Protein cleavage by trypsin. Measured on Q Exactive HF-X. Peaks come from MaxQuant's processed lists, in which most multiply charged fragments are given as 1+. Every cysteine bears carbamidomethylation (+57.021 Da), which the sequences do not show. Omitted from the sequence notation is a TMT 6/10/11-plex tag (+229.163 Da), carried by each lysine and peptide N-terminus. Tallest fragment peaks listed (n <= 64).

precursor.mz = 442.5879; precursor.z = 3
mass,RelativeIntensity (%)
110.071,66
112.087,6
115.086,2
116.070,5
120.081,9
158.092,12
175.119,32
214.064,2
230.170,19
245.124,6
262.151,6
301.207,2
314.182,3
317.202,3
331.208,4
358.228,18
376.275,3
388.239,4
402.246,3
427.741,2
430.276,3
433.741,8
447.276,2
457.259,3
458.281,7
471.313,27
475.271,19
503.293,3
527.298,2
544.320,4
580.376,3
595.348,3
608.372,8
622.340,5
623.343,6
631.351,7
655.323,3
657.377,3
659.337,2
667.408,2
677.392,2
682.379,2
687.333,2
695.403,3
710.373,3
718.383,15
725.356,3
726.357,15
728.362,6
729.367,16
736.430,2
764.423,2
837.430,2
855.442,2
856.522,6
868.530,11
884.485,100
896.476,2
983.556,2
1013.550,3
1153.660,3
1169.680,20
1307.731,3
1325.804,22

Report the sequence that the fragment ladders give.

In neutral form, the 3+ precursor at m/z 442.5879 has a mass of 1324.742 Da.

With water plus a proton (19.018) as the starting point, the y ladder from the C-terminus reads:
y1 175.119: +156.101 = R
y(n) 331.208: +156.089 = a gap, perhaps R, or G + V
y(n) 430.276: +99.068 = V
y(n) 544.320: +114.044 = N
y(n) 631.351: +87.031 = S
y(n) 718.383: +87.032 = S
y(n) 855.442: +137.059 = H
From the end of the y ladder to the whole peptide (MH+): 470.31 = a gap, perhaps L/I + Q, after taking off the terminal +229.16

b ladder, read from the N-terminal end, beginning with a proton (1.007):
b1 301.207: +300.200 = A with the terminal +229.16
b2 358.228: +57.021 = G
b3 471.313: +113.085 = L/I
b4 608.372: +137.059 = H
b5 695.403: +87.031 = S
b7 896.476: +201.073 = a gap, perhaps N + S

Partial sequence: AGLHSSNV<gap 156.089>R. Read L as L or I.

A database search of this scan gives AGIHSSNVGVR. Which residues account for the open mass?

Gap 156.089 -> GV (156.090)
Peptide mass: 1324.741 Da (calculated).

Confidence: 0.99
Fragment annotation: 110.071 Imm-H, 112.087 Imm-R-NH3, 158.092 y1-NH3+, 175.119 y1+, 230.170 cleaved tag, 301.207 b1+, 314.182 y3-NH3+, 331.208 y3+, 358.228 b2+, 430.276 y4+, 471.313 b3+, 527.298 y5-NH3+, 544.320 y5+, 580.376 a4+, 608.372 b4+, 631.351 y6+, 667.408 a5+, 677.392 b5-H2O+, 695.403 b5+, 718.383 y7+, 764.423 b6-H2O+, 837.430 y8-H2O+, 855.442 y8+, 896.476 b7+